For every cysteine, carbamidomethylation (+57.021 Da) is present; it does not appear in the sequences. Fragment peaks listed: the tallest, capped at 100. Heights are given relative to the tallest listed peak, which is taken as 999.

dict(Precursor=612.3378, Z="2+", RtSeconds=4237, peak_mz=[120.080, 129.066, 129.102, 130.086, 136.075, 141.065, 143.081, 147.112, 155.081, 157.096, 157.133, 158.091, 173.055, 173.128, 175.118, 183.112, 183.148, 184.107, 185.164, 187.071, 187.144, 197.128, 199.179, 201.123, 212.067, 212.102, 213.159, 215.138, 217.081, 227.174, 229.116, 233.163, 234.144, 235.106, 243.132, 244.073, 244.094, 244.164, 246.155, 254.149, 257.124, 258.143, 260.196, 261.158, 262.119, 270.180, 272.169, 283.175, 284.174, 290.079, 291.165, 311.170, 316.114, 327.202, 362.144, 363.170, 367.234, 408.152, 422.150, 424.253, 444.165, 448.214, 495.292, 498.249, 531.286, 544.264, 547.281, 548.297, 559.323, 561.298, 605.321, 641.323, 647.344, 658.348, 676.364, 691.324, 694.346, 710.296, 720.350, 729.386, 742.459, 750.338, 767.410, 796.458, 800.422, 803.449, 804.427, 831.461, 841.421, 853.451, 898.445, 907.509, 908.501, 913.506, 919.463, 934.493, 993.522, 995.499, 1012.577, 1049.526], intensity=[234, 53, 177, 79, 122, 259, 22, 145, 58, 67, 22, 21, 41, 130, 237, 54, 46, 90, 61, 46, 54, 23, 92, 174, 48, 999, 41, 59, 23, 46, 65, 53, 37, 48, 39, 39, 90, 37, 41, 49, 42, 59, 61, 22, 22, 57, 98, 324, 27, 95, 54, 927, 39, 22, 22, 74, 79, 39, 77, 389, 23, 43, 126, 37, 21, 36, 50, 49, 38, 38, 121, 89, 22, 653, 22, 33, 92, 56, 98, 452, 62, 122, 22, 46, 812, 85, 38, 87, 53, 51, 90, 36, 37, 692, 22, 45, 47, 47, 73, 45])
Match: (carb)-PAVLAAPSGLER
Confidence in the match: 99%
Also possible: -
Modifications: carbamylation on the N-terminus
Molecular formula: C53H90N16O17
Calculated monoisotopic mass: 1222.6670 Da
Precursor error: -4.8 ppm
Cleavages seen: 8 of 11
Observed mass: 1222.661 Da
Order not shown by the fragments: S8-E11
Explained peaks: 212.102 (b2); 311.170 (b3); 800.422 (y8); 913.506 (y9); 658.348 (y6); 729.386 (y7); 424.253 (b4); 283.175 (a3); 141.065 (b1); 175.118 (y1); 495.292 (b5); 184.107 (a2); 641.323 (y6-NH3); 1012.577 (y10); 185.164 (int. VL-CO); 215.138 (int. LE-CO); 258.143 (int. SGL); 213.159 (int. VL); 243.132 (int. LE); 561.298 (y5); 143.081 (int. AA); 158.091 (y1-NH3)

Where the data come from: Derived from Homo sapiens. The peptides come from proteins digested with trypsin. Ions fragmented via HCD.